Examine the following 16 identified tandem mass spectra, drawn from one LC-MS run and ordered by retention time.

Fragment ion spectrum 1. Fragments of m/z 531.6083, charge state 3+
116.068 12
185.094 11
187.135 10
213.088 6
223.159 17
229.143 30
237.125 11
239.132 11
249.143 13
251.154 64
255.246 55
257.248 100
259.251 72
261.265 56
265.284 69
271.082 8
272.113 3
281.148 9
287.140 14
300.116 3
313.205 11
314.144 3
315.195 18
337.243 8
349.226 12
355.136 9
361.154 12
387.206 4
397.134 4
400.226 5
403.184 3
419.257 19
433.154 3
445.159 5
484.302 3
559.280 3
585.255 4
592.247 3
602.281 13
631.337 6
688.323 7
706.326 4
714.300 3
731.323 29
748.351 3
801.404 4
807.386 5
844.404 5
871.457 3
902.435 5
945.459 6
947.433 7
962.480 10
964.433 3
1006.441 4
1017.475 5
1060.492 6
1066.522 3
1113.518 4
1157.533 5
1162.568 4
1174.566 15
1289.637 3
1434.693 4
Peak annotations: y(5) 748.351; y(7) +TI 962.480; y(9) +PD 1174.566; b(1) +(+304.21)-N 419.257; b(3) +PD 631.337; y(4)-NH3 602.281; y(5)-NH3 731.323; y(6)-NH3 844.404; y(7)-NH3 945.459; y(8)-NH3 1060.492; y(9)-NH3 1157.533
Plausible peptides:
1. (+304.21)-NPDTIEQC(+57.02)RR (prob. 0.90)

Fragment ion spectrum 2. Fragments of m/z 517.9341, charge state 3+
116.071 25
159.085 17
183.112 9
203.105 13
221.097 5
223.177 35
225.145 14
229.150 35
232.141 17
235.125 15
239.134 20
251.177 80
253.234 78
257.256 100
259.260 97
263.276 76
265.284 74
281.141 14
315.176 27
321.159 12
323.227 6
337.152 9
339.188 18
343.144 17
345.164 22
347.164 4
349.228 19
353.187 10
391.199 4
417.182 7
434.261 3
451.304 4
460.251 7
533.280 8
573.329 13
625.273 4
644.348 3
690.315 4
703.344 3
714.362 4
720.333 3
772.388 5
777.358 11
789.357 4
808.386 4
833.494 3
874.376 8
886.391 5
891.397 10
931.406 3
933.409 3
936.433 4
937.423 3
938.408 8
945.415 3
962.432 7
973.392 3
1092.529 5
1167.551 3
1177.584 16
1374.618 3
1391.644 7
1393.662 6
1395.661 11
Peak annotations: y(2) +GR 232.141; y(3) +D 347.164; y(4) +L 460.251; y(6) +ME 720.333; y(7) +G 777.358; y(8) +N 891.397; y(9) +A 962.432; b(1) +(+304.21)-E 434.261; b(7) 1092.529; y(8)-NH3 874.376; y(9)-NH3 945.415; b(2)-NH3 573.329
Plausible peptides:
1. (+304.21)-ERANGMELDGR (prob. 0.90)

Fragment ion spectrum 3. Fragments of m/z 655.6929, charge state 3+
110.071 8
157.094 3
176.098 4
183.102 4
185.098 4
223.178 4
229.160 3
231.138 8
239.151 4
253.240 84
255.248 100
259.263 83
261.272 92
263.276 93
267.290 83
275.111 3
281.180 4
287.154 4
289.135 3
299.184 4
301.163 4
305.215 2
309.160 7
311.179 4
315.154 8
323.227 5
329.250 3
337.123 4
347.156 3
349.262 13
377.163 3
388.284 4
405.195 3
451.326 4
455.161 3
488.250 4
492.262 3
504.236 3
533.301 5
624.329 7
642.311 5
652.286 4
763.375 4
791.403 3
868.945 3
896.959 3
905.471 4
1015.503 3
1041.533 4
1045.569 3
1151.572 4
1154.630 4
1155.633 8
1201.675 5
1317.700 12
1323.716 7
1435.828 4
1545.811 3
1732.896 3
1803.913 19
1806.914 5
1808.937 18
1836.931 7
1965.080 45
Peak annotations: y(4) 488.250; y(6) +PG 642.311; y(9) +DQK(+304.21) 1317.700; y(11) +LD 1545.811; b(4) 763.375; b(6) +QK(+304.21) 1323.716; tag ion 305.215
Plausible peptides:
1. (+304.21)-DLDDQK(+304.21)PGPSER (prob. 0.90)

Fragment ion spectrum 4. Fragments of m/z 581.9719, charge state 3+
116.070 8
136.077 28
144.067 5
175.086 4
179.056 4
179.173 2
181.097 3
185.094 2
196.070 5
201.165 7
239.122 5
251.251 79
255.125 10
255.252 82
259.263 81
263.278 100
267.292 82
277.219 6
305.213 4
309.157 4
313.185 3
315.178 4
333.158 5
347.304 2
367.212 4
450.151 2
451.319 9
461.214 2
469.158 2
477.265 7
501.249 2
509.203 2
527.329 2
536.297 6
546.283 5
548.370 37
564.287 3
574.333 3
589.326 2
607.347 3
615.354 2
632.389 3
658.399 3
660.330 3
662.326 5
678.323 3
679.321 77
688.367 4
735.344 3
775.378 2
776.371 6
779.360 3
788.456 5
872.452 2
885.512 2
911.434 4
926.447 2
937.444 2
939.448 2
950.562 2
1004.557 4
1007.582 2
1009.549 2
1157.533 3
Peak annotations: y(1) +K(+304.21) 451.319; y(2) +P 548.370; b(2) +(+304.21)-DG 477.265; b(3) +S 564.287; b(4) +D 679.321; b(5) +P 776.371; b(6) +Y 939.448; y(4)-NH3 788.456; b(3)-H2O 546.283; a(3) 536.297; parent++ 872.452; imm(Y) 136.077; tag ion 305.213
Plausible peptides:
1. (+304.21)-DGSDPYQEPK(+304.21) (prob. 0.99)

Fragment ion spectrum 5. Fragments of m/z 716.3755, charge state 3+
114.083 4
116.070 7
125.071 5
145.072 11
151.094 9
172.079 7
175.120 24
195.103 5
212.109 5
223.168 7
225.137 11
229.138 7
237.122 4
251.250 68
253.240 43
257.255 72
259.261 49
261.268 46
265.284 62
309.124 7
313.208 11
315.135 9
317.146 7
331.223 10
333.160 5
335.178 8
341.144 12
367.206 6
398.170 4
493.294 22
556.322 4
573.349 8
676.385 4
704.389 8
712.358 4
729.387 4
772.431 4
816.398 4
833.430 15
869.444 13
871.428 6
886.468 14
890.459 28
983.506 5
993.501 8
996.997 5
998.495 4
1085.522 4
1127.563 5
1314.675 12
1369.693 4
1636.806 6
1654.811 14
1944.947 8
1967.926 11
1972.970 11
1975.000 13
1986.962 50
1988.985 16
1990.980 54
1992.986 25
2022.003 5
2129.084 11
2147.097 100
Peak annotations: y(1) +R 175.120; y(2) +R 331.223; y(4) +LE 573.349; y(7) +PTD 886.468; y(12) 1314.675; y(15) +PNE 1654.811; y(16)++ +S 871.428; b(2) +(+304.21)-TS 493.294; b(4) +PN 704.389; b(5) +E 833.430; b(6) +G 890.459; b(16) 1972.970; y(2)-H2O 313.208; y(4)-NH3 556.322; y(7)-NH3 869.444; y(8)-NH3 983.506; y(10)-NH3 1127.563; y(15)-H2O 1636.806; b(5)-NH3 816.398; parent 2147.097; int PNE 341.144; int PNEG 398.170; int PTDLER 712.358
Plausible peptides:
1. (+304.21)-TSPNEGLSGNPTDLERR (prob. 0.99)

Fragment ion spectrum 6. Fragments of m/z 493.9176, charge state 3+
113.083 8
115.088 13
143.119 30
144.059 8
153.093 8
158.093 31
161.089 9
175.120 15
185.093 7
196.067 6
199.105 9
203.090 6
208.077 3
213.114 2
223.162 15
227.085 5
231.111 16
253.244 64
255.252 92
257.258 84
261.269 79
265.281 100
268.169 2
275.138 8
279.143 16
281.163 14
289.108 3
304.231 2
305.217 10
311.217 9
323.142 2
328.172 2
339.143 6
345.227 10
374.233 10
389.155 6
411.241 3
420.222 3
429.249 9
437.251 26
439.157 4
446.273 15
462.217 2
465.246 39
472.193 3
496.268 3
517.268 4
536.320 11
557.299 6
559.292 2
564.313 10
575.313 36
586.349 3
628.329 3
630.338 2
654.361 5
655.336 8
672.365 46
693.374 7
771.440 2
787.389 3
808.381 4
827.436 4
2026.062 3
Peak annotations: y(1) +R 175.120; y(3) +GL 345.227; y(4) +T 446.273; y(5) +E 575.313; y(6) +P 672.365; y(7) +D 787.389; b(1) +(+304.21)-C(+57.02) 465.246; b(2) +V 564.313; b(4) +ED 808.381; y(1)-NH3 158.093; y(4)-NH3 429.249; y(5)-H2O 557.299; y(6)-H2O 654.361; y(6)-NH3 655.336; y(6)-NH3++ 328.172; a(1) 437.251; a(2) 536.320
Plausible peptides:
1. (+304.21)-C(+57.02)VEDPETGLR (prob. 0.99)

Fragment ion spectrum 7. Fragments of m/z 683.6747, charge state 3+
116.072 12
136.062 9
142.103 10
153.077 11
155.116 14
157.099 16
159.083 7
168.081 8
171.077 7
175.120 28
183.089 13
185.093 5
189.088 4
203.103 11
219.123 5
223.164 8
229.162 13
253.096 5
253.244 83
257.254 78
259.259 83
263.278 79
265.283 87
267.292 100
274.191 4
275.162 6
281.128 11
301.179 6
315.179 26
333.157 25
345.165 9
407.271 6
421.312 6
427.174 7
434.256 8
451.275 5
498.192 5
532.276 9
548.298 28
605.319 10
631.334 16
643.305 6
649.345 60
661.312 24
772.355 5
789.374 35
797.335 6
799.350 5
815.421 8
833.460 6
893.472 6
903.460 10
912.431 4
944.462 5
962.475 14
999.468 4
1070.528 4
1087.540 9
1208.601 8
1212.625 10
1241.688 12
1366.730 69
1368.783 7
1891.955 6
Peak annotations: y(1) +R 175.120; y(2) +V 274.191; y(4) +EE 532.276; y(5) +E 661.312; y(6) +Q 789.374; y(9) +ANL 1087.540; b(1) +(+304.21)-E 434.256; b(2) +N 548.298; b(3) +T 649.345; b(6) +PSE 962.475; y(5)-H2O 643.305; y(6)-NH3 772.355; y(8)-NH3 999.468; y(9)-NH3 1070.528; b(3)-H2O 631.334; b(5)-H2O 815.421; b(6)-H2O 944.462
Plausible peptides:
1. (+304.21)-ENTPSEANLQEEEVR (prob. 0.99)

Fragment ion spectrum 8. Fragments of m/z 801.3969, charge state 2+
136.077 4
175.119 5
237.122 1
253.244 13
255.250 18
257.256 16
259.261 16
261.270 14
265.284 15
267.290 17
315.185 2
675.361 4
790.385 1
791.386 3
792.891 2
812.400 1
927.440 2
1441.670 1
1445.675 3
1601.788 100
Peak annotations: y(1) +R 175.119; y(5) 675.361; y(6) +D 790.385; b(5) 812.400; b(6) +D 927.440; parent-NH3++ 792.891; parent 1601.788; imm(Y) 136.077
Plausible peptides:
1. (+304.21)-GTYADDC(+57.02)LVQR (prob. 0.90)

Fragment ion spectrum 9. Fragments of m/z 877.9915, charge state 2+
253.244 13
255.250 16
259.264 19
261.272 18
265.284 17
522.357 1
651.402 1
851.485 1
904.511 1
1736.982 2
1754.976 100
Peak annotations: y(2) +AK(+304.21) 522.357; y(3) +E 651.402; y(5) +AE 851.485; b(5) 904.511; parent 1754.976
Plausible peptides:
1. (+304.21)-QQTLEAEEAK(+304.21) (prob. 0.90)

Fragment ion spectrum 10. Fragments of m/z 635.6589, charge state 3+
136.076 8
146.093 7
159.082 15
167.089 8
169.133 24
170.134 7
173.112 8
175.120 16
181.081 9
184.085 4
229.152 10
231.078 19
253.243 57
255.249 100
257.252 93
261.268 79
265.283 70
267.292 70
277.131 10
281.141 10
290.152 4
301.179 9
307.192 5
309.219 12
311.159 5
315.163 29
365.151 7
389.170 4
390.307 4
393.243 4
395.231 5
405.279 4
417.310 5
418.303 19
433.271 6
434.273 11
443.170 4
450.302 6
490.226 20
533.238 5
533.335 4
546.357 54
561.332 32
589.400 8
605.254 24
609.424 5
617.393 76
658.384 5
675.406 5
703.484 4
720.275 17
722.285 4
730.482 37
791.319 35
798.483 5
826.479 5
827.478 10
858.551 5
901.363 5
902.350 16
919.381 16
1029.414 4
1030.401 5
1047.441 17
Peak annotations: y(1) +R 175.120; y(4) +AED 490.226; y(5) +D 605.254; y(6) +D 720.275; y(7) +A 791.319; y(8) +Q 919.381; y(9) +Q 1047.441; b(1) +(+304.21)-I 418.303; b(2) +Q 546.357; b(3) +A 617.393; b(4) +L 730.482; b(5) +Q 858.551; y(8)-H2O 901.363; y(8)-NH3 902.350; y(9)-H2O 1029.414; y(9)-NH3 1030.401; a(1) 390.307; a(3) 589.400
Plausible peptides:
1. (+304.21)-IQALQQQADDAEDR (prob. 0.99)

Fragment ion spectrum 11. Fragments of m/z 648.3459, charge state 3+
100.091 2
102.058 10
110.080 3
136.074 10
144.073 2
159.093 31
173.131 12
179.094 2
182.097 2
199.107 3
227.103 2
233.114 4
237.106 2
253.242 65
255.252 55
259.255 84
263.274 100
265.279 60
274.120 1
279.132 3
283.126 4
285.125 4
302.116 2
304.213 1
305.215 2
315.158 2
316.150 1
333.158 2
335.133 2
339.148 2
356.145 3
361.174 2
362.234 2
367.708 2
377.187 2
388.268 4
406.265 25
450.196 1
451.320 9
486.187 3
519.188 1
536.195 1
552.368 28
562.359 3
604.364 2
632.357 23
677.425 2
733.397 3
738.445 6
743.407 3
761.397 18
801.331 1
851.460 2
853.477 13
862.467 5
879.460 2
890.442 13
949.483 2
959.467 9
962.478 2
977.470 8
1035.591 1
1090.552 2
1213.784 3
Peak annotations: y(1) +K(+304.21) 451.320; y(2) +T 552.368; y(3) +W 738.445; y(4) +D 853.477; b(1) +(+304.21)-T 406.265; b(3) +PE 632.357; b(4) +E 761.397; b(5) +E 890.442; b(6) +S 977.470; b(7) +I 1090.552; y(6)-H2O 1035.591; b(6)-H2O 959.467; a(3) 604.364; a(6) 949.483; int SID 316.150; int PEE 356.145; imm(W) 159.093; tag ion 305.215
Plausible peptides:
1. (+304.21)-TPEEESIDWTK(+304.21) (prob. 0.99)

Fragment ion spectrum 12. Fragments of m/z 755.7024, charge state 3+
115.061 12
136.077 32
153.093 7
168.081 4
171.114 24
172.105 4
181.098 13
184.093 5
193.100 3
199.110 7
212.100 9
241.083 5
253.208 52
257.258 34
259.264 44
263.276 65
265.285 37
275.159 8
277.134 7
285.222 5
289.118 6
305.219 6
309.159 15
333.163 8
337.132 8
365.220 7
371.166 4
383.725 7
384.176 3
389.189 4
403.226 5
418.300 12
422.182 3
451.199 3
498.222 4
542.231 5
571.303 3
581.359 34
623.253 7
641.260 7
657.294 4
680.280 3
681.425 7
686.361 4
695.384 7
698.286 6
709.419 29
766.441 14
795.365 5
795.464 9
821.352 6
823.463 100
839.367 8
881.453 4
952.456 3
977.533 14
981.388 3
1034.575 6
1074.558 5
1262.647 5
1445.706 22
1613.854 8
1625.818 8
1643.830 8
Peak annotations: b(1) +(+304.21)-L 418.300; b(2) +Y 581.359; b(3) +Q 709.419; b(4) +G 766.441; b(5) +G 823.463; b(7) +PG 977.533; b(8) +G 1034.575; b(12) 1262.647; b(9)-NH3 1074.558; b(15)-H2O 1445.706; b(17)-H2O 1643.830; a(3) 681.425; a(5) 795.464; imm(Y) 136.077
Plausible peptides:
1. (+304.21)-LYQGGPGGGGGGSGGPTIEEVD (prob. 0.90)

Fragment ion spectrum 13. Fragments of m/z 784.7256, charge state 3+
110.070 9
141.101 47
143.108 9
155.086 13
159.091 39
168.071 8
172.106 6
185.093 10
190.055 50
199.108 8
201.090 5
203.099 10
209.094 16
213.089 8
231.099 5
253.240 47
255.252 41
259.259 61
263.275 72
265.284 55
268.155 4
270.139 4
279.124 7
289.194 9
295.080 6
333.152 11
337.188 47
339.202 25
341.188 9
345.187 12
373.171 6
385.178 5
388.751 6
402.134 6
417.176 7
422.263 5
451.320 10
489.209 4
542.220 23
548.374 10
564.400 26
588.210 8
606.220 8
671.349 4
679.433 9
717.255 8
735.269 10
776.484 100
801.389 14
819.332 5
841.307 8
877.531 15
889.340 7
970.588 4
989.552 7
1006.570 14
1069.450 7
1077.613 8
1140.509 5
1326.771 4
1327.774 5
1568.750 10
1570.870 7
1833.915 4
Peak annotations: y(1) +K(+304.21) 451.320; y(2) +I 564.400; y(3) +D 679.433; y(4) +P 776.484; y(4)++ 388.751; y(5) +T 877.531; y(6) +E 1006.570; y(7) +A 1077.613; b(1) +(+42.01)-M(+15.99) 190.055; b(4) +TEW 606.220; b(5) +E 735.269; y(6)-NH3 989.552; y(10)-H2O 1326.771; b(3)-H2O 402.134; b(4)-H2O 588.210; b(5)-H2O 717.255; b(7)-H2O 889.340; int PAVA 339.202; int TEW 417.176; imm(W) 159.091; y(10)-H2O iso1 1327.774
Plausible peptides:
1. (+42.01)-M(+15.99)TEWETATPAVAETPDIK(+304.21) (prob. 0.99)

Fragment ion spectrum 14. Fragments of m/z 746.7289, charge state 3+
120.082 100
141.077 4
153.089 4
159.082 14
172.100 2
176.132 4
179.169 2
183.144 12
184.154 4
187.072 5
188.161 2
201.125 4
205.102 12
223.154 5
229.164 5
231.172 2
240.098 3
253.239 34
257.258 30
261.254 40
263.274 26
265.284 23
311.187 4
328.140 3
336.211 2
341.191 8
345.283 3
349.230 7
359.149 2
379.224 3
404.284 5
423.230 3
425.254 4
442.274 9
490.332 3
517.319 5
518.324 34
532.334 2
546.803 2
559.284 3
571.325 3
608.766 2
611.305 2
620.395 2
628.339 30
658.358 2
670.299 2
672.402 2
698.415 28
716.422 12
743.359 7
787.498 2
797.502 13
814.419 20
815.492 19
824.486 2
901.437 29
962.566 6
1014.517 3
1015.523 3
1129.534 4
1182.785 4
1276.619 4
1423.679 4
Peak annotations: y(4) 442.274; y(5) +E 571.325; y(6) +G 628.339; y(7) +D 743.359; y(8) +A 814.419; y(9) +S 901.437; y(10) +I 1014.517; y(11) +D 1129.534; y(12) +F 1276.619; y(13) +F 1423.679; b(1) +(+304.21)-V 404.284; b(2) +N 518.324; b(4) +PT 716.422; b(5) +V 815.492; b(6) +F 962.566; y(4)-NH3 425.254; y(6)-NH3 611.305; b(4)-H2O 698.415; a(2) 490.332; a(5) 787.498; int AD 187.072; imm(F) 120.082
Plausible peptides:
1. (+304.21)-VNPTVFFDISADGEPLGR (prob. 0.99)

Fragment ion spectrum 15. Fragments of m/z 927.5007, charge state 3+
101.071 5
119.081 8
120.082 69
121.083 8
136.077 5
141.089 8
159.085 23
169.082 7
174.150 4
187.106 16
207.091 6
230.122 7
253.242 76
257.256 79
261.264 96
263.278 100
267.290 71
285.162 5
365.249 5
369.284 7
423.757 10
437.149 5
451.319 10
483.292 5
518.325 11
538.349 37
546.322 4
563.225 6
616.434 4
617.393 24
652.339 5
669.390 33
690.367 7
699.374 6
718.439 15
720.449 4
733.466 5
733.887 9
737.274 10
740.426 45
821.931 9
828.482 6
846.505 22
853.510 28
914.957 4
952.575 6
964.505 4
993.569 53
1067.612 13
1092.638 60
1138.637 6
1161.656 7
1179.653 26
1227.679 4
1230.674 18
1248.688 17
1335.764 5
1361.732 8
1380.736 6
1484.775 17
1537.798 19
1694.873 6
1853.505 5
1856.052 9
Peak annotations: y(1) +K(+304.21) 451.319; y(2) +S 538.349; y(3) +M 669.390; y(4) +A 740.426; y(5) +L 853.510; y(6) +V 952.575; y(7) +D 1067.612; y(8) +A 1138.637; b(2) +(+304.21)-NV 518.325; b(3) +V 617.393; b(4) +T 718.439; b(5) +Q 846.505; b(6) +F 993.569; b(7) +V 1092.638; b(8) +S 1179.653; b(11) +SMS 1484.775; b(5)-H2O 828.482; b(8)-H2O 1161.656; b(9)-H2O 1248.688; b(10)-NH3 1380.736; b(12)-H2O 1537.798; int VS 187.106; imm(Q) 101.071; imm(F) 120.082
Plausible peptides:
1. (+304.21)-NVVTQFVSSMSASADVLAMSK(+304.21) (prob. 0.99)

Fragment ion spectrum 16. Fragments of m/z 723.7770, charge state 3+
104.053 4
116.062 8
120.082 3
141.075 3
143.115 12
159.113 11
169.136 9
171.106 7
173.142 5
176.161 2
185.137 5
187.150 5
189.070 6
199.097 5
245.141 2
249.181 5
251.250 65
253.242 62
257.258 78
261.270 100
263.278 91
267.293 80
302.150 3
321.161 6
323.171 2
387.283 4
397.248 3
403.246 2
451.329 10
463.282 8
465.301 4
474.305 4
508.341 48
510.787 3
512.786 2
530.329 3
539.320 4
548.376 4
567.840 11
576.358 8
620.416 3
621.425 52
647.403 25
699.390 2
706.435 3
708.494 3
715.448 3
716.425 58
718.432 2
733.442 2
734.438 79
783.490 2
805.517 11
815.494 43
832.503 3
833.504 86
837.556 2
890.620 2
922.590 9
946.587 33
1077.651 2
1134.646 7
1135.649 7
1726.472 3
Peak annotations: y(2) +GK(+304.21) 508.341; y(3) +L 621.425; y(6) +STI 922.590; b(2) +(+304.21)-SA 463.282; b(4) +LA 647.403; b(5) +S 734.438; b(6) +V 833.504; b(7) +I 946.587; b(9) +MG 1134.646; b(5)-H2O 716.425; b(6)-H2O 815.494; a(3) 548.376; int MG 189.070; imm(M) 104.053; b(9) iso1 1135.649
Plausible peptides:
1. (+304.21)-SALASVIMGLSTILGK(+304.21) (prob. 0.99)

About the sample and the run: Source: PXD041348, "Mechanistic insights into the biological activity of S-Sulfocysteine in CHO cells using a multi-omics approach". Species: Cricetulus griseus. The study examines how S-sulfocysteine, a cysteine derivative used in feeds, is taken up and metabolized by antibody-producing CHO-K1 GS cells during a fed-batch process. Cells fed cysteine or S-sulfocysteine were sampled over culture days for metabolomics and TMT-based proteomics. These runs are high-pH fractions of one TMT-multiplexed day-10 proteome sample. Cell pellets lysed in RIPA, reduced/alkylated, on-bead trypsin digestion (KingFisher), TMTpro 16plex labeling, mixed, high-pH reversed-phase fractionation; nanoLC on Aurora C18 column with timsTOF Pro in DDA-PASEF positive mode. Conditions of this sample: run type: fraction series; strain: CHO-K1 GS; material: cells; extract: tryptic peptides, high pH reversed-phase fraction; fraction: fraction 1. Digestion protease: trypsin. Mass spectrometer used: timsTOF Pro.